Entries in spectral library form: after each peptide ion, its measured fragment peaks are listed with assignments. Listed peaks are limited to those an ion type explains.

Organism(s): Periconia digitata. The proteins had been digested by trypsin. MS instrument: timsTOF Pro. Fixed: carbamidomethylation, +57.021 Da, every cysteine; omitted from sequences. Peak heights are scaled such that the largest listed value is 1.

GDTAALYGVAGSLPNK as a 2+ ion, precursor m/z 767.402
[341.1820,0.05] y3-NH3,
[345.1320,0.12] b4,
[416.1760,0.14] b5,
[471.2830,0.05] y4,
[529.2540,0.19] b6,
[558.3180,0.06] y5,
[615.3400,0.22] y6,
[674.3010,0.08] b7-H2O,
[686.3780,0.22] y7,
[692.3160,0.09] b7,
[785.4500,0.09] y8,
[842.4670,1.00] y9,
[976.4670,0.06] b11,
[1005.5340,0.92] y10,
[1100.6110,0.06] y11-H2O,
[1118.6040,0.29] y11,
[1189.6520,0.06] y12
Estimated confidence: high

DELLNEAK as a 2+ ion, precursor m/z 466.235
[245.0730,0.06] b2,
[329.1790,0.01] y3-H2O,
[340.1450,0.02] b3-H2O,
[347.1890,0.04] y3,
[358.1570,0.04] b3,
[428.2100,0.08] int(LNEA),
[444.2010,0.04] y4-NH3,
[461.2310,0.26] y4,
[556.3060,0.04] y5-H2O,
[574.3120,0.85] y5,
[585.2830,0.04] b5,
[687.3950,1.00] y6,
[798.4260,0.03] y7-H2O
Estimated confidence: very high